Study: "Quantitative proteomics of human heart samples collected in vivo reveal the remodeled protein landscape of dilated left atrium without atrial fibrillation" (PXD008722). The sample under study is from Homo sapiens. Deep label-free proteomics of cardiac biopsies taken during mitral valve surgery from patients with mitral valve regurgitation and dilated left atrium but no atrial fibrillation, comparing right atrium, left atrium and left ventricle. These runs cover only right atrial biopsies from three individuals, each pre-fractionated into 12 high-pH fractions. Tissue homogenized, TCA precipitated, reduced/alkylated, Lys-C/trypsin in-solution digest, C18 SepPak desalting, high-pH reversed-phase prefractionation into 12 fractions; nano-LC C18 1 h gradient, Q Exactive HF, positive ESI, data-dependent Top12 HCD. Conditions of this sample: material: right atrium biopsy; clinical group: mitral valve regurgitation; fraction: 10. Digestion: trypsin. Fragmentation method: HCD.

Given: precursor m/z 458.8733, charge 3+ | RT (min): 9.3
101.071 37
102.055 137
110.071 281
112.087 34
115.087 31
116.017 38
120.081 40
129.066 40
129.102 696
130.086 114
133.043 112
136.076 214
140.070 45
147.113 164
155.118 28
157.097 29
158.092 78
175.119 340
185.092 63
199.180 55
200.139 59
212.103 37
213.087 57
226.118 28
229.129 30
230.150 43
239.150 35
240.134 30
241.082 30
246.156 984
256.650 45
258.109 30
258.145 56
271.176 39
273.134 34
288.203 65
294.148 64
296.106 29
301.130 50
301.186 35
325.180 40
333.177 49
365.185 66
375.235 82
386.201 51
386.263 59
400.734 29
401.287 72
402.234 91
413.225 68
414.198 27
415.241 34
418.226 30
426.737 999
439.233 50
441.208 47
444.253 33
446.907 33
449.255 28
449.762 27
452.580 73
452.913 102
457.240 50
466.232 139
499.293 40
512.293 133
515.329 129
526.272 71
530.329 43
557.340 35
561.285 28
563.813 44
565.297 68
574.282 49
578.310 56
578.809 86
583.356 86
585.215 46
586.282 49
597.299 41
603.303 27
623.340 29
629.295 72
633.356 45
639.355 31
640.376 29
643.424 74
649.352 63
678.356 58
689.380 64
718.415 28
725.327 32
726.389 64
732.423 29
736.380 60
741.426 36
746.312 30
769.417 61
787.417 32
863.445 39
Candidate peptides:
1. AKADAEC[Carbamidomethyl]YTAM[Oxidation]K 90%
Monoisotopic mass: 1373.5955 Da | Precursor error: +1.8 ppm | Share of listed intensity explained: 29% | Cleavages seen: 10 of 11 | From protein: Erlin-2 (ERLIN2, O94905) | Neutral mass: 1373.598 Da
Peak identities: imm(E) (102.055); y1-H2O (129.102); y1-NH3 (130.086); imm(C(cam)) (133.043); imm(Y) (136.076); y1 (147.113); b4-NH3 2+ (185.092); b2 (200.139); y2-CH4SO (230.150); b3 (271.176); y2 (294.148); y3-CH4SO (301.186); y3 (365.185); b4 (386.201); y4-CH4SO (402.234); b5-H2O (439.233); b5 (457.240); y4 (466.232); y5-CH4SO (565.297); b6 (586.282); y5 (629.295); y6-CH4SO (725.327); b7 (746.312)